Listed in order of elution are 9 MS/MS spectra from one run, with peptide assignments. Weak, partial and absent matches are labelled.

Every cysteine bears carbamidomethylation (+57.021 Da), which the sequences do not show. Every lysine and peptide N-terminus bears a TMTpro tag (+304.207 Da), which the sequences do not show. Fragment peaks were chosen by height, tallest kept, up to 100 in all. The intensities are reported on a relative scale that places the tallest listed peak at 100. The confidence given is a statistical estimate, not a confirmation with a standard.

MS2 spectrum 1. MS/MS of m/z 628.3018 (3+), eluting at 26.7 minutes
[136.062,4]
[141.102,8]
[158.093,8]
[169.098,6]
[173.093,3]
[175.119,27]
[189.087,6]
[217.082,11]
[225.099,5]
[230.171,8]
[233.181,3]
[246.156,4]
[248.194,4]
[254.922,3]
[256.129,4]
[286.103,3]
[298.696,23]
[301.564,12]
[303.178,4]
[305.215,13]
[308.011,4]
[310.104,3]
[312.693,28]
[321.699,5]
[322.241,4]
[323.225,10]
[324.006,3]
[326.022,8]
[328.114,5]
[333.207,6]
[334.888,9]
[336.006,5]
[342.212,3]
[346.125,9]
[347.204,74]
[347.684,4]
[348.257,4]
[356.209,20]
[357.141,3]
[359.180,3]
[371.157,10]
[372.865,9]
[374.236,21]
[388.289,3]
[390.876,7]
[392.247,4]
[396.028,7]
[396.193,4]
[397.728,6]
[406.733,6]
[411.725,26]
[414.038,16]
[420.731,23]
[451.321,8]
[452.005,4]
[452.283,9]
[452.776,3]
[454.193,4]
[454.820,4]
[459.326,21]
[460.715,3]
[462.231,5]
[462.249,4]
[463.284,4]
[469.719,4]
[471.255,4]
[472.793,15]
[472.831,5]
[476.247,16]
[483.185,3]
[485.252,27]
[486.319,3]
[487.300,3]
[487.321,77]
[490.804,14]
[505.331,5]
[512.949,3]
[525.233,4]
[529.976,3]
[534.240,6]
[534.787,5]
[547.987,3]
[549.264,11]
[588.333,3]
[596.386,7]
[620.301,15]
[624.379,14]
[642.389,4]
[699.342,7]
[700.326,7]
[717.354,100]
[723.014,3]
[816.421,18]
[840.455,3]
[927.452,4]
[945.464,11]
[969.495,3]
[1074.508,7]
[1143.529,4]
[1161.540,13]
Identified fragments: 175.119 -> y1 +R, 246.156 -> y2 +A, 347.204 -> y3 +T, 462.231 -> y4 +D, 549.264 -> y5 +S, 620.301 -> y6 +A, 717.354 -> y7 +P, 359.180 -> y7 2+, 816.421 -> y8 +V, 945.464 -> y9 +E, 1074.508 -> y10 +E, 392.247 -> b1 +S, 505.331 -> b2 +L, 642.389 -> b3 +H, 321.699 -> b3 2+, 469.719 -> b5 2+ +S[Phospho]E, 534.240 -> b6 2+ +E, 158.093 -> y1-NH3, 699.342 -> y7-H2O, 700.326 -> y7-NH3, 927.452 -> y9-H2O, 1143.529 -> y11-H3PO4, 487.321 -> b2-H2O, 624.379 -> b3-H2O, 312.693 -> b3-H2O 2+, 356.209 -> b4-H3PO4 2+, 396.193 -> b4-H2O 2+, 840.455 -> b5-H3PO4, 420.731 -> b5-H3PO4 2+, 460.715 -> b5-H2O 2+, 969.495 -> b6-H3PO4, 485.252 -> b6-H3PO4 2+, 525.233 -> b6-H2O 2+, 534.787 -> b7-H3PO4 2+, 141.102 -> int. PA-CO, 169.098 -> int. PA, 173.093 -> int. TA, 189.087 -> int. DT-CO, 217.082 -> int. DT, 256.129 -> int. PAS, 371.157 -> int. PASD, 305.215 -> tag ion
Proposed peptide: SLHS[Phospho]EEVPASDTAR (80%); else S[Phospho]LHSEEVPASDTAR (20%)
Too few site-determining ions to place the modification firmly.
Measured neutral mass: 1881.884 Da

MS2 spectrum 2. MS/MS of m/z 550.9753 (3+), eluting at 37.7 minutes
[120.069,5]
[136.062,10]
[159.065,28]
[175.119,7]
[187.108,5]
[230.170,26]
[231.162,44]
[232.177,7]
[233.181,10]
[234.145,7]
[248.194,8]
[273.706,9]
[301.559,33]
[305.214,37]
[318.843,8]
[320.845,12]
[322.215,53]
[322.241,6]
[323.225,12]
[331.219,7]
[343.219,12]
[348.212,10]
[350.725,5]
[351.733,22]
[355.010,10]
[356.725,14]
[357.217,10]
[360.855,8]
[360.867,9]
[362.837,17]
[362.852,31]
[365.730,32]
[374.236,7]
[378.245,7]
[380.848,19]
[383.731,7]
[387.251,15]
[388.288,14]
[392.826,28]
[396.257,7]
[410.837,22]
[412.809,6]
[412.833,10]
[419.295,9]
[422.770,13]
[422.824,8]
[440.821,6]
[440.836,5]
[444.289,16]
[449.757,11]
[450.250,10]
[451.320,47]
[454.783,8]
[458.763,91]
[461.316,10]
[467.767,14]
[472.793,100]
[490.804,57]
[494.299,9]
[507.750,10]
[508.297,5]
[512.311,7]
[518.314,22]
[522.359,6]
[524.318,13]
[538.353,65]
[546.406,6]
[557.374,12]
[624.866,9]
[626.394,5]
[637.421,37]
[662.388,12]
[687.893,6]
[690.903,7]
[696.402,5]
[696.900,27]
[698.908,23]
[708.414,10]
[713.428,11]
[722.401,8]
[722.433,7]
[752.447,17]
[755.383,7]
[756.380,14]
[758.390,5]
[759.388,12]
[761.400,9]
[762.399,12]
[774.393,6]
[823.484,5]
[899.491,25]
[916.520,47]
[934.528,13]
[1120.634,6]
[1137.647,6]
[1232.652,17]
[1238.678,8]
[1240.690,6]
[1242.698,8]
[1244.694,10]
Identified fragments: 451.320 -> y1 +K, 538.353 -> y2 +S, 637.421 -> y3 +V, 752.447 -> y4 +D, 823.484 -> y5 +A, 461.316 -> b1 +R, 231.162 -> b1 2+, 507.750 -> b6 2+, 557.374 -> b2-NH3, 322.215 -> b3-H3PO4 2+, 365.730 -> b4-H3PO4 2+, 916.520 -> b6-H3PO4, 458.763 -> b6-H3PO4 2+, 508.297 -> b7-H3PO4 2+, 546.406 -> a2, 518.314 -> parent-H3PO4 3+, 305.214 -> tag ion
Proposed peptide: RLS[Phospho]SADVSK (80%); else RLSS[Phospho]ADVSK (15%)
Too few site-determining ions to place the modification firmly.
Measured neutral mass: 1649.904 Da

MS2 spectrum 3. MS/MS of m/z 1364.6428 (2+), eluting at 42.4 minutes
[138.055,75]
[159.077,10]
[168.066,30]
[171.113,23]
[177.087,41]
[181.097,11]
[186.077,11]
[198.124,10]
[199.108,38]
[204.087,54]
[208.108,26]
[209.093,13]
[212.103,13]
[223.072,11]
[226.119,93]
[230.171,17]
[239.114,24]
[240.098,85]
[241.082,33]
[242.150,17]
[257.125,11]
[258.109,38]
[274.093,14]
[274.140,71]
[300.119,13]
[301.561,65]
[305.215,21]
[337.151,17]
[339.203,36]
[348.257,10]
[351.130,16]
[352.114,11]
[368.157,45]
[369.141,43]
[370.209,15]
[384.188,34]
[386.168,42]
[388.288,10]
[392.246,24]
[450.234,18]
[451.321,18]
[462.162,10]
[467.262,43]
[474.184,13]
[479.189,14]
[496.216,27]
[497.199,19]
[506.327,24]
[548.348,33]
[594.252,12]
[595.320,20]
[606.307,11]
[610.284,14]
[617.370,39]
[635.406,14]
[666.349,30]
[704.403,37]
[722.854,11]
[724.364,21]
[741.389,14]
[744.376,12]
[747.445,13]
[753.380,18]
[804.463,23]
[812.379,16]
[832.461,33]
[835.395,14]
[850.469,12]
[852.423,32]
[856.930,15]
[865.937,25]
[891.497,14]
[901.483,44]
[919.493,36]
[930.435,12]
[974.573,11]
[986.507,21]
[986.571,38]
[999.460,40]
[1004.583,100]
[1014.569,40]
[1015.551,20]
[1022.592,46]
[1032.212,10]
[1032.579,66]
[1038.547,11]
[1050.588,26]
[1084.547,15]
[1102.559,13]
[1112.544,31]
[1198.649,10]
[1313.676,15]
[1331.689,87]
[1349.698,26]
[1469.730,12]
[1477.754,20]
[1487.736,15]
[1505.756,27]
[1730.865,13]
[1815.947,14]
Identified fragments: 177.087 -> y2 +TG, 274.140 -> y3 +P, 392.246 -> b1 +S, 548.348 -> b2 +R, 930.435 -> b5 +S[Phospho]SQ, 159.077 -> y2-H2O, 384.188 -> y4-H2O, 617.370 -> b3-H3PO4, 704.403 -> b4-H3PO4, 832.461 -> b5-H3PO4, 919.493 -> b6-H3PO4, 999.460 -> b6-H2O, 1032.579 -> b7-H3PO4, 1112.544 -> b7-H2O, 1331.689 -> b10-H3PO4, 1505.756 -> b12-H3PO4, 753.380 -> b12-H3PO4 2+, 1730.865 -> b14-H3PO4, 865.937 -> b14-H3PO4 2+, 986.507 -> b16-H3PO4 2+, 300.119 -> int. PSD, 339.203 -> int. PQL, 368.157 -> int. QQE-H2O, 370.209 -> int. QLQ, 386.168 -> int. QQE, 467.262 -> int. PQLQ, 474.184 -> int. PSDSS, 595.320 -> int. PQLQQ, 724.364 -> int. PQLQQE, 305.215 -> tag ion
Proposed peptide: SRS[Phospho]SQSLPSDSSPQLQQEQPTG (55%); else SRSSQSLPSDSS[Phospho]PQLQQEQPTG (15%); else SRSSQS[Phospho]LPSDSSPQLQQEQPTG (5%); else SRSS[Phospho]QSLPSDSSPQLQQEQPTG (5%)
Too few site-determining ions to place the modification firmly.
Measured neutral mass: 2727.271 Da

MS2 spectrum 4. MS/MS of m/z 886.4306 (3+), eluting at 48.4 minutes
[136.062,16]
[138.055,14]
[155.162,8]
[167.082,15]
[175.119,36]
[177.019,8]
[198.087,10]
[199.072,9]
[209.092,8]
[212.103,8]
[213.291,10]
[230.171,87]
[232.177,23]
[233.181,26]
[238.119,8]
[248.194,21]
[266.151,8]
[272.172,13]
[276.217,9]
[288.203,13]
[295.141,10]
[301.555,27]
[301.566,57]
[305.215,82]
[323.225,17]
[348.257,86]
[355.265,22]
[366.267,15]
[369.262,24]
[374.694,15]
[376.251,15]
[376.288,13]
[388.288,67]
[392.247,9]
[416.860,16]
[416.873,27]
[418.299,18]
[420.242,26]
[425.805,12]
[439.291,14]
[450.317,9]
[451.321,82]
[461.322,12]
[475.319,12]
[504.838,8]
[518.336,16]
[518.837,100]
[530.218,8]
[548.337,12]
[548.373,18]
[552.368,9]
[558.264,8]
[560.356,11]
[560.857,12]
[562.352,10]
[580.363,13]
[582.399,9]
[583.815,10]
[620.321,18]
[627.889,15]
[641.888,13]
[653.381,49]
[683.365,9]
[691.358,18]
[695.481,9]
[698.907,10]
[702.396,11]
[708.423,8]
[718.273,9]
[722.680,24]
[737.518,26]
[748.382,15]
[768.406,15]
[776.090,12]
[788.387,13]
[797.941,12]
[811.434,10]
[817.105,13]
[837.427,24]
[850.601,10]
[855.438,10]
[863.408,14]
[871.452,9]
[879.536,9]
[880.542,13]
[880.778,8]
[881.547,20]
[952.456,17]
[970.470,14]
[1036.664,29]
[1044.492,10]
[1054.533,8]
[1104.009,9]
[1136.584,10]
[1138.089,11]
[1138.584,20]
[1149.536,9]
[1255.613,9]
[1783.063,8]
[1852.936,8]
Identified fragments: 653.381 -> y3 +KDS, 768.406 -> y4 +D, 737.518 -> b1 +K, 369.262 -> b1 2+, 850.601 -> b2 +L, 425.805 -> b2 2+, 461.322 -> b3 2+ +A, 1036.664 -> b4 +D, 518.837 -> b4 2+, 702.396 -> b7 2+ +M[Oxidation]YG, 837.427 -> y5-H3PO4, 952.456 -> y6-H3PO4, 305.215 -> tag ion
Proposed peptide: KLADM[Oxidation]YGGM[Oxidation]DS[Phospho]DKDS (70%); else KLADM[Oxidation]Y[Phospho]GGM[Oxidation]DSDKDS (30%)
Too few site-determining ions to place the modification firmly.
Measured neutral mass: 2656.270 Da

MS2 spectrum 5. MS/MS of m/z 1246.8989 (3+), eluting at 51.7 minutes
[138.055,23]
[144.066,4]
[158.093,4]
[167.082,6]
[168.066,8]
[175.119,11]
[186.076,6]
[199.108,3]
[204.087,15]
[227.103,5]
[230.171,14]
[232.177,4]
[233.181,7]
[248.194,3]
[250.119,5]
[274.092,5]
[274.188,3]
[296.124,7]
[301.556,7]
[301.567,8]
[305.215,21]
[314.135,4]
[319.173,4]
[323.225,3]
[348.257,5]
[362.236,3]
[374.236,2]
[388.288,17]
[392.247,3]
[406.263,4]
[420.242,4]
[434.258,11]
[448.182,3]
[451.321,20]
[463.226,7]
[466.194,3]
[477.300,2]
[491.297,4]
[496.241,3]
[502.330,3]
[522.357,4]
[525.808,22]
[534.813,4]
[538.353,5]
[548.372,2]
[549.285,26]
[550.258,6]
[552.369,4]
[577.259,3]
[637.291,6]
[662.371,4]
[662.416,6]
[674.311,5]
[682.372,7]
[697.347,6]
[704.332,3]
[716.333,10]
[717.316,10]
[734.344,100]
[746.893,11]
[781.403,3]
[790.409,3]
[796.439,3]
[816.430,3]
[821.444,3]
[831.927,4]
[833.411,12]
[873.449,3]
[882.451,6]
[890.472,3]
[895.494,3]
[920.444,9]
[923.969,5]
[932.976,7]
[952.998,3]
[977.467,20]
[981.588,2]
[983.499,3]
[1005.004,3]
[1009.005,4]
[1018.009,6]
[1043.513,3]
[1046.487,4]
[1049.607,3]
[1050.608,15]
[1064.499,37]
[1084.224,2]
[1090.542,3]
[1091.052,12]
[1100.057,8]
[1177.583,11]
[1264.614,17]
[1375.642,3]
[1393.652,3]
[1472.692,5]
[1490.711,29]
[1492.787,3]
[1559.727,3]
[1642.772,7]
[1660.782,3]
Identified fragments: 175.119 -> y1 +R, 319.173 -> y3 +SG, 463.226 -> y5 +GS, 550.258 -> y6 +S, 637.291 -> y7 +S, 734.344 -> y8 +P, 833.411 -> y9 +V, 920.444 -> y10 +S, 977.467 -> y11 +G, 1064.499 -> y12 +S, 1177.583 -> y13 +I, 1264.614 -> y14 +S, 1393.652 -> y15 +E, 1490.711 -> y16 +P, 434.258 -> b1 +E, 549.285 -> b2 +D, 981.588 -> b3 +K, 491.297 -> b3 2+, 158.093 -> y1-NH3, 716.333 -> y8-H2O, 717.316 -> y8-NH3, 1046.487 -> y12-H2O, 1375.642 -> y15-H2O, 1472.692 -> y16-H2O, 1559.727 -> y17-H3PO4, 1050.608 -> b4-H3PO4, 525.808 -> b4-H3PO4 2+, 682.372 -> b7-H3PO4 2+, 1492.787 -> b8-H3PO4, 746.893 -> b8-H3PO4 2+, 790.409 -> b9-H3PO4 2+, 406.263 -> a1, 199.108 -> int. PE-CO, 227.103 -> int. PE, 296.124 -> int. PSE-H2O, 314.135 -> int. PSE, 305.215 -> tag ion
Proposed peptide: EDKS[Phospho]PSEESTTTTS[Phospho]PESISGSVPSSGSSGR (85%); else EDKSPS[Phospho]EESTTTTS[Phospho]PESISGSVPSSGSSGR (5%)
Too few site-determining ions to place the modification firmly.
Mods: phosphorylation on S4 and phosphorylation on S14
Precursor mass error: +1.5 ppm
Bonds covered: 17 of 29
Measured neutral mass: 3737.675 Da
Order not shown by the fragments: S4-S14, G26-S27, S28-G29

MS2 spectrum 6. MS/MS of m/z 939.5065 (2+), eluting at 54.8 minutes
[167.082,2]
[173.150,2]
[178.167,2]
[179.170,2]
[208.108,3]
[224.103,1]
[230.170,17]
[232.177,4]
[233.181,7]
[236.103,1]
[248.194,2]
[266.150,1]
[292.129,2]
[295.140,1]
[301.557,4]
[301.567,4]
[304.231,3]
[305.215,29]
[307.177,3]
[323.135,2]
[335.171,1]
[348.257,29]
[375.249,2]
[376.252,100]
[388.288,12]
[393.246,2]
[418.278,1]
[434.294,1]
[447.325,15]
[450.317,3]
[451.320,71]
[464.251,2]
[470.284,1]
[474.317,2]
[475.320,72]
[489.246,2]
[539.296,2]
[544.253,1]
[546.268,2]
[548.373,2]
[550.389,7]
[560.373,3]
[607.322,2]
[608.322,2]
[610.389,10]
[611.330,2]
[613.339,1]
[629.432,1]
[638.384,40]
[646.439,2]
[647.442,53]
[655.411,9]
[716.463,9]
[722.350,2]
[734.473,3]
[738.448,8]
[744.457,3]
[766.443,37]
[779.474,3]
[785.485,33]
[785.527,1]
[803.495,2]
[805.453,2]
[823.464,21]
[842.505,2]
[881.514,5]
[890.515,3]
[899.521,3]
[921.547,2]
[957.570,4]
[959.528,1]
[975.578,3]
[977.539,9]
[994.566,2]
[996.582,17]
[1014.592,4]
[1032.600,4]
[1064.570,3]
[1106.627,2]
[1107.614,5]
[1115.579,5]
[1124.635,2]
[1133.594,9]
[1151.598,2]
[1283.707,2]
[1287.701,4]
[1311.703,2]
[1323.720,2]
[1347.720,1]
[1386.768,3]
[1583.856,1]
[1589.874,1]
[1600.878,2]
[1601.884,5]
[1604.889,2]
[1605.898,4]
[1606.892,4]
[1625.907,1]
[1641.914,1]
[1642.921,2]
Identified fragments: 451.320 -> y1 +K, 550.389 -> y2 +V, 647.442 -> y3 +P, 376.252 -> b1 +A, 475.320 -> b2 +V, 638.384 -> b3 +Y, 766.443 -> b4 +Q, 823.464 -> b5 +G, 977.539 -> b7 +PG, 1064.570 -> b8 +S, 434.294 -> y1-NH3, 629.432 -> y3-H2O, 716.463 -> y4-H3PO4, 803.495 -> y5-H3PO4, 957.570 -> y7-H3PO4, 1014.592 -> y8-H3PO4, 805.453 -> b5-H2O, 959.528 -> b7-H2O, 1133.594 -> b9-H3PO4, 348.257 -> a1, 447.325 -> a2, 610.389 -> a3, 738.448 -> a4, 890.515 -> parent-H3PO4 2+, 292.129 -> int. YQ, 305.215 -> tag ion
Proposed peptide: AVYQGPGSS[Phospho]PVK (95%)
Mods: phosphorylation on S9
Precursor mass error: +2.1 ppm
Bonds covered: 10 of 11
Measured neutral mass: 1876.998 Da
Order not shown by the fragments: P6-G7

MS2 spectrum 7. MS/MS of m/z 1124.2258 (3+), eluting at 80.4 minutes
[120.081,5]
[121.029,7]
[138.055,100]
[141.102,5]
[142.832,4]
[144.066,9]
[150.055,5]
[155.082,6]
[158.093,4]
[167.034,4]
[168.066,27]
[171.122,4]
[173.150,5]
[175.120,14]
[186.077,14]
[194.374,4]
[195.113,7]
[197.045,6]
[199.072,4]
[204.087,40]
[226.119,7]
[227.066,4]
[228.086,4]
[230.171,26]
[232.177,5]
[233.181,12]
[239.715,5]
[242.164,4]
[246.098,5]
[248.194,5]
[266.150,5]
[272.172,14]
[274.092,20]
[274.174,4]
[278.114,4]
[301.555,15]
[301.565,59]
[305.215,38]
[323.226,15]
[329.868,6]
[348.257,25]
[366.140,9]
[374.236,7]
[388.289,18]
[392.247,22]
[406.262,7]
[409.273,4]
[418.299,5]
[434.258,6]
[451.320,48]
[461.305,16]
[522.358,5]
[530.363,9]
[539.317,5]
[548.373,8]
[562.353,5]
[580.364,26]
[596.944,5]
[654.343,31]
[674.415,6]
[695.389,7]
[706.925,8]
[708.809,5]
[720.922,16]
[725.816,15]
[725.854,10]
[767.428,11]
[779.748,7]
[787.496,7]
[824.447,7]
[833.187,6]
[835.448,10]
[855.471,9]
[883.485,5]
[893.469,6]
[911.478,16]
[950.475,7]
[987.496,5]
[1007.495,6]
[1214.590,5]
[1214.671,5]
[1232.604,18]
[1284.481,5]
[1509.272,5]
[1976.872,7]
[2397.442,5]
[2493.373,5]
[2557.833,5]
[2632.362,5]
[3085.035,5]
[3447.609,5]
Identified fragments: 451.320 -> y1 +K, 580.364 -> y2 +E, 695.389 -> y3 +D, 392.247 -> b1 +S, 539.317 -> b2 +F, 654.343 -> b3 +D, 767.428 -> b4 +L, 824.447 -> b5 +G, 911.478 -> b6 +S, 720.922 -> b8 2+ +PK, 855.471 -> b11 2+ +PGD, 562.353 -> y2-H2O, 835.448 -> y5-H3PO4, 950.475 -> y6-H3PO4, 1007.495 -> y7-H3PO4, 1232.604 -> y9-H3PO4, 893.469 -> b6-H2O, 883.485 -> a6, 674.415 -> int. GSPK, 120.081 -> immonium F, 305.215 -> tag ion
Proposed peptide: SFDLGSPKPGDETTPQGDS[Phospho]ADEK (99%)
Mods: phosphorylation on S19
Precursor mass error: +3.6 ppm
Bonds covered: 11 of 22
Measured neutral mass: 3369.656 Da
Order not shown by the fragments: P7-K8, P9-D11, E12-A20

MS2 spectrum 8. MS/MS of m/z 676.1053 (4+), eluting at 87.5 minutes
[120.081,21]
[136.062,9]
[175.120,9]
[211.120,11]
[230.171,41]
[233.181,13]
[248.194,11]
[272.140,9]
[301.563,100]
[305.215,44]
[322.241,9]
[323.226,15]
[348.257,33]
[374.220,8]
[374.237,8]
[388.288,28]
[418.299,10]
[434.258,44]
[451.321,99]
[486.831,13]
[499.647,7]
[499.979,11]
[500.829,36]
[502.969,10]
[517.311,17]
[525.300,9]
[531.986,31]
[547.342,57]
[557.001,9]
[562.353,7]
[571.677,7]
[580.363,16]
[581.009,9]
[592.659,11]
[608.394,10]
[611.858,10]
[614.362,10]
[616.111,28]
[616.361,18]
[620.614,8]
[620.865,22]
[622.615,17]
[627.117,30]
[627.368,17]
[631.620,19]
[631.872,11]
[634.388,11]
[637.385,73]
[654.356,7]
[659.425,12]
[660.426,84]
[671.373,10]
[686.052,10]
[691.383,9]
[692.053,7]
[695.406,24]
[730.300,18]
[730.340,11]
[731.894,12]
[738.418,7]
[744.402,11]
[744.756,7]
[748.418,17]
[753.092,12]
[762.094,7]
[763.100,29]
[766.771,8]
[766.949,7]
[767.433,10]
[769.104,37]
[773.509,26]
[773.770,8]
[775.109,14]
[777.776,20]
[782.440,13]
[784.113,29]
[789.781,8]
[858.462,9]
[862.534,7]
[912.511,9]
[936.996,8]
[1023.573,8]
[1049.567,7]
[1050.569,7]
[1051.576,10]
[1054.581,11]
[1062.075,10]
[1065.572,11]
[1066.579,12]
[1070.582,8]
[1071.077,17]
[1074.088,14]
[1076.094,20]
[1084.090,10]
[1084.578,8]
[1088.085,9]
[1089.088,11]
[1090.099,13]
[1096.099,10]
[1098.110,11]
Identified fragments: 451.321 -> y1 +K, 580.363 -> y2 +E, 637.385 -> y3 +G, 912.511 -> y5 +FQ, 434.258 -> b1 +E, 547.342 -> b2 +L, 660.426 -> b3 +L, 773.509 -> b4 +L, 500.829 -> b6 2+ +AR, 562.353 -> y2-H2O, 748.418 -> y4-NH3, 374.220 -> y4-H2O 2+, 634.388 -> b9-H3PO4 2+, 120.081 -> immonium F, 305.215 -> tag ion
Proposed peptide: ELLLARPTS[Phospho]RTS[Phospho]FQGEK (45%); else ELLLARPTS[Phospho]RT[Phospho]SFQGEK (20%); else ELLLARPT[Phospho]SRTS[Phospho]FQGEK (15%); else ELLLARPT[Phospho]SRT[Phospho]SFQGEK (5%)
Too few site-determining ions to place the modification firmly.
Measured neutral mass: 2700.392 Da

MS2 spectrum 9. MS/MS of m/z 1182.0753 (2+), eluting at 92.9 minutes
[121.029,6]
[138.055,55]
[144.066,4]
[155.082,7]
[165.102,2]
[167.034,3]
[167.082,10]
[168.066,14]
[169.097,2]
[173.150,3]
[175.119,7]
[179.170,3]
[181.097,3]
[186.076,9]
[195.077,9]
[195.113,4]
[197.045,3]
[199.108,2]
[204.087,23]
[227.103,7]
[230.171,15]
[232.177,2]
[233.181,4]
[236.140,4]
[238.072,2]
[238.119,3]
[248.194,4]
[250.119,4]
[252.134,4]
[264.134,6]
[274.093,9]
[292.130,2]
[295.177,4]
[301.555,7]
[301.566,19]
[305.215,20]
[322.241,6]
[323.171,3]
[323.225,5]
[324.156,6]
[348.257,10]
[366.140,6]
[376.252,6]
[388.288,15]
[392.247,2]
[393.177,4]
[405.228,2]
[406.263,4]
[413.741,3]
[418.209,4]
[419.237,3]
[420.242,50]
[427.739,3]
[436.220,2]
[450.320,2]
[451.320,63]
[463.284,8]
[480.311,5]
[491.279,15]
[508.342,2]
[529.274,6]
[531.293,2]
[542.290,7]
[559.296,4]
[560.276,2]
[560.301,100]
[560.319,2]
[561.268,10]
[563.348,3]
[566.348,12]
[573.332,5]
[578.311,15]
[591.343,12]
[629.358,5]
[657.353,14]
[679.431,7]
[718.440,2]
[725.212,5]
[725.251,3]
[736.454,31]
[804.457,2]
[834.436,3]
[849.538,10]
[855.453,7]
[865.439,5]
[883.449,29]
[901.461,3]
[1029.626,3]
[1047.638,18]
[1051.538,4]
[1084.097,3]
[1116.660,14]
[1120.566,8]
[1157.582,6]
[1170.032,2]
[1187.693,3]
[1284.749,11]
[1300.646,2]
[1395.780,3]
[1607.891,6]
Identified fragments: 451.320 -> y1 +K, 566.348 -> y2 +D, 679.431 -> y3 +L, 736.454 -> y4 +G, 849.538 -> y5 +I, 1047.638 -> y7 +PT, 420.242 -> b1 +D, 491.279 -> b2 +A, 718.440 -> y4-H2O, 1029.626 -> y7-H2O, 1116.660 -> y8-H3PO4, 1187.693 -> y9-H3PO4, 1284.749 -> y10-H3PO4, 1607.891 -> y13-H3PO4, 804.457 -> y13-H3PO4 2+, 560.301 -> b3-H3PO4, 657.353 -> b4-H3PO4, 883.449 -> b6-H3PO4, 1051.538 -> b8-H3PO4, 392.247 -> a1, 463.284 -> a2, 169.097 -> int. PA, 181.097 -> int. PT-H2O, 195.113 -> int. PP, 199.108 -> int. PT, 227.103 -> int. PE, 324.156 -> int. PPE, 305.215 -> tag ion
Proposed peptide: DAS[Phospho]PPEPAS[Phospho]PTIGLDK (99%)
Mods: phosphorylation on S3 and phosphorylation on S9
Precursor mass error: +0.2 ppm
Bonds covered: 8 of 15
Measured neutral mass: 2362.136 Da
Order not shown by the fragments: S3-S9, P10-T11

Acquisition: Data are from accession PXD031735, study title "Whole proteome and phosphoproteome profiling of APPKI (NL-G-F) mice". The sample is from Mus musculus. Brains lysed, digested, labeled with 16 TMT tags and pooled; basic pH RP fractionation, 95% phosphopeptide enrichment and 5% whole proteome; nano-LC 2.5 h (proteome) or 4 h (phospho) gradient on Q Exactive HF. Experimental condition: material: brain. Protease: trypsin. Instrument: Q Exactive HF (fragmentation by HCD).